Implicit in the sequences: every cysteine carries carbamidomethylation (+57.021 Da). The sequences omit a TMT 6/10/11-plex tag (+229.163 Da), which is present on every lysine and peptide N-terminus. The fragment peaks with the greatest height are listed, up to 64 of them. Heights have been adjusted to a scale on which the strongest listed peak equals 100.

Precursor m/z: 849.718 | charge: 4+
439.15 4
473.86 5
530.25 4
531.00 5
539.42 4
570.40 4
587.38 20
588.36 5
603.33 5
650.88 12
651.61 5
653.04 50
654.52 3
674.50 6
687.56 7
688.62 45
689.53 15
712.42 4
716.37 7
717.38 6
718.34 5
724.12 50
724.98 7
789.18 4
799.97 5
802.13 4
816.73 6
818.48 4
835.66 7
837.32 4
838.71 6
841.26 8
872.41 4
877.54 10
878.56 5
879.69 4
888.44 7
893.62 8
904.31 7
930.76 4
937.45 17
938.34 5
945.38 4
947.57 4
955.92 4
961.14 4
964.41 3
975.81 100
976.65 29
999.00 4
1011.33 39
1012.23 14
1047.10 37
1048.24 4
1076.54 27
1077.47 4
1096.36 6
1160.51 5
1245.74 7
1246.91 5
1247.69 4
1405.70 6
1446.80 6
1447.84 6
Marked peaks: 975.81 y13++, 653.04 b11++, 724.12 b13++, 688.62 b12++, 1011.33 y14++, 1076.54 b17++, 587.38 y3, 650.88 y13+++, 877.54 b7, 716.37 y4, 1245.74 y9, 1446.80 b13, 1447.84 b13 isotope, 1096.36 y16++, 588.36 y3 isotope, 878.56 b7 isotope, 1246.91 y9 isotope, 930.76 y6, 570.40 y3-NH3, 964.41 b8
Possible identities:
  DFGSAAVSLQVAAPYSKPSMTLEPNK | high, 90%
Modified residues: only the fixed ones | Chemical formula: C144[13C]12H250N33[15N]3O45S | Theoretical neutral mass: 3394.8415 Da | Share of listed intensity explained: 57% | Measured neutral mass: 3394.843 Da

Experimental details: Sample organism: Homo sapiens. Enzyme: trypsin. The instrument was Orbitrap Fusion, and the fragmentation method was CID. Fragment masses are of low resolution, good to about 0.5 m/z.